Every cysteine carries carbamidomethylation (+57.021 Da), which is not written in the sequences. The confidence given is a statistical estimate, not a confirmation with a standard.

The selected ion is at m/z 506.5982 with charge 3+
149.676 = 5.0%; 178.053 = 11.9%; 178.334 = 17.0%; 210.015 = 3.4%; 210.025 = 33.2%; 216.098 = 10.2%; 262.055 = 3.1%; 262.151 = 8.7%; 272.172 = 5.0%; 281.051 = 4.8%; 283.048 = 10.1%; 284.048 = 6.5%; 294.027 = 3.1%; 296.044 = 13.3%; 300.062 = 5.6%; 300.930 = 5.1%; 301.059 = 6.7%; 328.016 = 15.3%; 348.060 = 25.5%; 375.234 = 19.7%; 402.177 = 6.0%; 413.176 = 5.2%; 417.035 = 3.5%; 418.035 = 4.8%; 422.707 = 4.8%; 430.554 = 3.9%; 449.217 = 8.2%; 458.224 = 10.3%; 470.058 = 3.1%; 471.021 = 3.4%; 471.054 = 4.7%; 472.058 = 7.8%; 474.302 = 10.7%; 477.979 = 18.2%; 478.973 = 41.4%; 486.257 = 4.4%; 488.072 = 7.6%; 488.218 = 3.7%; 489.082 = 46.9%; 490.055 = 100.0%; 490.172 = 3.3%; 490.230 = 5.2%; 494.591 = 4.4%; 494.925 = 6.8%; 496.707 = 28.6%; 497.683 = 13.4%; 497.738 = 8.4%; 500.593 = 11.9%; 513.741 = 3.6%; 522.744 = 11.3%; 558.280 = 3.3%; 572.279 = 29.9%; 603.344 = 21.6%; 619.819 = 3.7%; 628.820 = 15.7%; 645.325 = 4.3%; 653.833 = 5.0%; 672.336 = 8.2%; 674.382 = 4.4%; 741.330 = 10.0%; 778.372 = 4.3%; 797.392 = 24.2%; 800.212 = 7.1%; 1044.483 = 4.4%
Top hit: DKEIQETAEVLSR 0.99
Elemental formula: C63H108N18O25; Monoisotopic mass: 1516.7733 Da; Explained intensity: 24%; Bond coverage: 7 of 12; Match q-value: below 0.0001; Source protein: ATP-dependent Clp protease ATP-binding subunit ClpL (clpL, Q99R88); Position in protein: 104-116
Assignments: y2 (262.151), y3 (375.234), b7++ (422.707), b8-H2O++ (449.217), b8++ (458.224), y4 (474.302), b4 (486.257), precursor-H2O+++ (500.593), b9-H2O++ (513.741), b9++ (522.744), b10++ (572.279), y5 (603.344), b11-H2O++ (619.819), b11++ (628.820), b12++ (672.336), y6 (674.382), b9 (1044.483)

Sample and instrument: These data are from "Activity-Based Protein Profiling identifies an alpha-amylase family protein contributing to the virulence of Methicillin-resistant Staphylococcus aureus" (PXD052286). Taxon: Staphylococcus aureus. Experimental condition: strain: USA300 JE2; material: cells; medium: tryptic soy agar with 100 mM MgCl2; time: 24 h growth; extract: streptavidin enrichment of probe-labelled proteins. Enzyme used for proteolysis: trypsin. Fragment spectra were generated by CID and measured on LTQ Orbitrap.